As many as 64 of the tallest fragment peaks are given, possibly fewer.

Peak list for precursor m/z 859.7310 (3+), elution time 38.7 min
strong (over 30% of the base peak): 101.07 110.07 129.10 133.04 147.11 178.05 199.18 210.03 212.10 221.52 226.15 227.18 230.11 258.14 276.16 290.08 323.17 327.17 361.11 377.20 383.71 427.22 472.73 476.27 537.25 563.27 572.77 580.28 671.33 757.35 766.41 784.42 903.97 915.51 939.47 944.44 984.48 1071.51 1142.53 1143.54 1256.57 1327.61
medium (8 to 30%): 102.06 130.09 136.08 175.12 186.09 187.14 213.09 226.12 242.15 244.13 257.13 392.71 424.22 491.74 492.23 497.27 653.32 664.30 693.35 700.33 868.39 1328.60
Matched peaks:
1071.51: y10
129.10: y1-H2O
101.07: immonium Q
133.04: immonium C(cam)
147.11: y1
1256.57: y12
276.16: y2
757.35: y7
110.07: immonium H
258.14: y2-H2O
563.27: y5
1327.61: y13
1143.54: y11+i
1142.53: y11
944.44: y18(2+)
984.48: y9
361.11: int C(cam)EA
257.13: int AAN
244.13: int AAT
868.39: y8-NH3
242.15: int VAA
102.06: immonium E
130.09: y1-NH3
226.12: int AAT-H2O
492.23: y4
700.33: y6
Call: (ac)-M(ox)VAAATSSLC(cam)EAANASVQGHASEEK, probability 90%
PTMs: acetylation on the N-terminus, oxidation on M1 and carbamidomethylation on C10
Bond coverage: 12 of 24
Organism: Homo sapiens
Neutral mass: 2576.171 Da
Residues whose order the peaks leave open: M1-S7, S8-A12, V17-Q18, S22-E23

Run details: Organism of origin: Homo sapiens. Experimental condition: material: colon tissue; method: LC-MS/MS, Q Exactive HF. Enzyme used for proteolysis: trypsin. Tandem mass spectra were obtained by HCD.